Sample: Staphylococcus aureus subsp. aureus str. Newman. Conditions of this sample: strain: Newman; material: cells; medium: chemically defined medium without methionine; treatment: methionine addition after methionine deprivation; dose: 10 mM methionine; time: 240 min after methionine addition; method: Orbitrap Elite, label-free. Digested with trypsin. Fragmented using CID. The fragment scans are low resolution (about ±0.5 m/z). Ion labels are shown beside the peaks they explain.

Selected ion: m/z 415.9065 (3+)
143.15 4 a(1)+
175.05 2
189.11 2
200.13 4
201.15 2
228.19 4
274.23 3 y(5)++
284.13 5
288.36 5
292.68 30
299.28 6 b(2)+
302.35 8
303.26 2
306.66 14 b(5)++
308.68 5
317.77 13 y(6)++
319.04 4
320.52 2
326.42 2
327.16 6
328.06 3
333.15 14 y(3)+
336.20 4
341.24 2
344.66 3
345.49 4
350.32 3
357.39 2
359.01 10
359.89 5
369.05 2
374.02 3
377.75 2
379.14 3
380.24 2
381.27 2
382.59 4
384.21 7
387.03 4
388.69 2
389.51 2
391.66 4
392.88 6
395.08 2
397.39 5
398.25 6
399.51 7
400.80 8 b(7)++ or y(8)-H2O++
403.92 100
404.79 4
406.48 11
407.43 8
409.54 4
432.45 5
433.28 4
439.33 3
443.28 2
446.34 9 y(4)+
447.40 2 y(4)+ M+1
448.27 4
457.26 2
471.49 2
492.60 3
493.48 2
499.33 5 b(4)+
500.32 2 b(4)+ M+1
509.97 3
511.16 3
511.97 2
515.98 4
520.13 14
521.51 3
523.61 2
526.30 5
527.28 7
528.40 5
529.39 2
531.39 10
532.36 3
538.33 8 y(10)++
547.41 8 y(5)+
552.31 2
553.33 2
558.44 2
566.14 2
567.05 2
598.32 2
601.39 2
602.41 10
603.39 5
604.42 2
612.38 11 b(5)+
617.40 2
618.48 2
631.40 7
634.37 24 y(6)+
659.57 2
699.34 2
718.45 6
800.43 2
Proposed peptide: (+57.02)-IKEAISTIGEK (prob. 50%); or IK(+57.02)EAISTIGEK (prob. 15%); or anything else (prob. 35%)